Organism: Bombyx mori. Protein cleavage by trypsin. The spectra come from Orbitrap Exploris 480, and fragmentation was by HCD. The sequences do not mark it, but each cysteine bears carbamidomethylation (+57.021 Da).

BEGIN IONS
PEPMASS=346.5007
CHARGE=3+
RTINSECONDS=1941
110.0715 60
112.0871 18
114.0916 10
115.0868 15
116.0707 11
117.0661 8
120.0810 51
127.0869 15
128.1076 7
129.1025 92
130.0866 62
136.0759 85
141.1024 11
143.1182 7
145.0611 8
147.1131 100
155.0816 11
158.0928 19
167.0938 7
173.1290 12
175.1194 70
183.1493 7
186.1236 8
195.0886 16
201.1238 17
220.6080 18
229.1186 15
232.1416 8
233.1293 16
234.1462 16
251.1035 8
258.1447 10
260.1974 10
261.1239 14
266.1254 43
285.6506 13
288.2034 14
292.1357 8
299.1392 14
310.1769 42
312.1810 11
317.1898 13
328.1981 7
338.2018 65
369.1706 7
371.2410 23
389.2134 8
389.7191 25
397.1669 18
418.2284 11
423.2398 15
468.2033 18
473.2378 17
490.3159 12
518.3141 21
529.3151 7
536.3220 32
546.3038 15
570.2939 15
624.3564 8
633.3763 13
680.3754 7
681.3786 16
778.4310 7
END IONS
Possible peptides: {"AGHMAPYYK": "99%"}
Elemental formula: C48H68N12O12S
Intensity explained: 42%
Observed mass: 1036.480 Da
Residues whose order the peaks leave open: A1-H3
Identified fragments: {"imm(H)": 110.0715, "y_1-H2O": 129.1025, "y_1-NH3": 130.0866, "imm(Y)": 136.0759, "y_1": 147.1131, "b_3": 266.1254, "y_4^2+": 285.6506, "y_2": 310.1769, "a_4": 369.1706, "b_4": 397.1669, "b_5": 468.2033, "y_3": 473.2378, "y_4": 570.2939}